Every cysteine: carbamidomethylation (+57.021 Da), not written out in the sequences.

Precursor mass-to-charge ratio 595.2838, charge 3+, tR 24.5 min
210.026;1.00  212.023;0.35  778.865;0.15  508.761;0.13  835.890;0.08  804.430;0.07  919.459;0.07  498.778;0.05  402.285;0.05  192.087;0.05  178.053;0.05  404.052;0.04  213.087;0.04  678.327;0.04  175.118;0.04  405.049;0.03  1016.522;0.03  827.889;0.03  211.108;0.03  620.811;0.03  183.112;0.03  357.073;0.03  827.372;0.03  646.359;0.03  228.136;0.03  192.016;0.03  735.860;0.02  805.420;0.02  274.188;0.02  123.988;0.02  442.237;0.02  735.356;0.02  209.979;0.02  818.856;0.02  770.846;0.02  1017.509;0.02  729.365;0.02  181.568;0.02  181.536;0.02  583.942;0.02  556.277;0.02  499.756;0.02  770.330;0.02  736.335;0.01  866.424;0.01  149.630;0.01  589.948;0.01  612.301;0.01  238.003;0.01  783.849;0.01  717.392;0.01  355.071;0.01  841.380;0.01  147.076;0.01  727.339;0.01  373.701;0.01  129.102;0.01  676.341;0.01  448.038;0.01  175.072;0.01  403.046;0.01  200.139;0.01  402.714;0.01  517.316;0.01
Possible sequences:
1. LNSNDEDIHTANERR | 0.99
PTMs: none; Chemical formula: C70H114N26O29; Intensity explained: 21%; Backbone bonds with an ion: 10 of 14; From protein: Argininosuccinate lyase (ASL, P04424); Protein positions: 81-95; Measured neutral mass: 1782.830 Da; Residues whose order the peaks leave open: T10-R14
Identified fragments: 175.118 (y1), 200.139 (a2), 211.108 (b2-NH3), 228.136 (b2), 373.701 (y6++), 442.237 (y7++), 498.778 (y8++), 556.277 (y9++), 612.301 (y10-NH3++), 620.811 (y10++), 678.327 (y11++), 729.365 (y6-NH3), 735.356 (y12++), 735.860 (y12++ M+1), 770.330 (y13-NH3++), 778.865 (y13++), 827.372 (y14-NH3++), 835.890 (y14++), 866.424 (y7-NH3)

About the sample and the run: Sample from Homo sapiens. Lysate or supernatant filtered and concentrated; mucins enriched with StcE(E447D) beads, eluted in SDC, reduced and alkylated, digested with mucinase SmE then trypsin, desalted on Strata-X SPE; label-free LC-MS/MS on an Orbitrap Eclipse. Enzyme used for proteolysis: trypsin. Mass spectrometer: Orbitrap Eclipse. Fragmentation method: HCD.